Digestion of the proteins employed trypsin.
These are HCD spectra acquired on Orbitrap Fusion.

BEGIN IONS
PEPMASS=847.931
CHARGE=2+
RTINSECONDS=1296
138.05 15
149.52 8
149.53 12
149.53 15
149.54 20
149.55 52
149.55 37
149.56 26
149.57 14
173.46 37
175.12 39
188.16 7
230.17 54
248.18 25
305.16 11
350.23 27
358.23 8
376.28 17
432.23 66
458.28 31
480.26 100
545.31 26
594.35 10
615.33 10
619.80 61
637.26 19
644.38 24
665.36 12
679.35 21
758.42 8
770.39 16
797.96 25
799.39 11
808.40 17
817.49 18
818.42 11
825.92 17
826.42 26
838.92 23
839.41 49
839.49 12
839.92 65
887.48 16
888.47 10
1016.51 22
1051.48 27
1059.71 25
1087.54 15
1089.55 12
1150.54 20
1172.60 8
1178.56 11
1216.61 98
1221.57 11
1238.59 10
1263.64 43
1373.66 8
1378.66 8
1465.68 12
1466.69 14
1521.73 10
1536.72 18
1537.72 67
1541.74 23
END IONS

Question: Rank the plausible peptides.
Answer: (+229.16)-SDLVNEEATGQFR
How sure: near certain, 99%

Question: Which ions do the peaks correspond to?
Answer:
175.12,y1
230.17,intact tag
305.16,y2-17
432.23,b2
545.31,b3
644.38,b4
679.35,y6
758.42,b5
808.40,y7
838.92,precursor-18^2
839.41,precursor-17^2
839.92,precursor-17^2 isotope
887.48,b6
1016.51,b7
1051.48,y9
1087.54,b8
1150.54,y10
1263.64,y11
1373.66,b11
1378.66,y12